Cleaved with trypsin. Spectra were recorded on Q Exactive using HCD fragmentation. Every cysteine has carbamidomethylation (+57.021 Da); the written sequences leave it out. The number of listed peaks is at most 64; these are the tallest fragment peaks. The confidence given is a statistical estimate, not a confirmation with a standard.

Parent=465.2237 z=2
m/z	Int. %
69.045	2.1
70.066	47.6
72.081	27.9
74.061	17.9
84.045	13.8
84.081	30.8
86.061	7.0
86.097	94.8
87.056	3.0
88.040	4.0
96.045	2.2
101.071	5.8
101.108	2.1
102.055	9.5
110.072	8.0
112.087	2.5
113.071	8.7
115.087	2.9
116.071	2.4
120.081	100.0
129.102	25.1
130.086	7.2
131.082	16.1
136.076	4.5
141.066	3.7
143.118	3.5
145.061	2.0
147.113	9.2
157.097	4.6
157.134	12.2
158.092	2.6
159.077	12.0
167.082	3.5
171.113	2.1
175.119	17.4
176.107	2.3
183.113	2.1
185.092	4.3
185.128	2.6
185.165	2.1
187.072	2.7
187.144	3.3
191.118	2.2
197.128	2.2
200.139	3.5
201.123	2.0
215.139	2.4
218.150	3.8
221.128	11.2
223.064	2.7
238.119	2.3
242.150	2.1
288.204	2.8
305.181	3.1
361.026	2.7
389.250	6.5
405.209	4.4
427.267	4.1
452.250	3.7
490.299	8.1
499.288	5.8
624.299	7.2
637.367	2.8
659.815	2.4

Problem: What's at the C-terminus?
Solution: That is lysine (K).

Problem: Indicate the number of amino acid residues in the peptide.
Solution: 9 residues long.

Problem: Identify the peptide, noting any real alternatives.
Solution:
1. GTFGDFSAK [99%]

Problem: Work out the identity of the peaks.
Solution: {"imm T": 74.06, "imm K-NH3": 84.08, "imm D": 88.04, "imm K": 101.11, "imm F": 120.08, "y1-H2O": 129.10, "y1-NH3": 130.09, "a2": 131.08, "b2-H2O": 141.07, "y1": 147.11, "b2": 159.08, "y2-H2O": 200.14, "y2-NH3": 201.12, "y2": 218.15, "y3": 305.18, "y4": 452.25, "y6": 624.30}

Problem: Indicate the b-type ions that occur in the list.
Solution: b2.

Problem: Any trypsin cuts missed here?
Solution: Zero missed sites.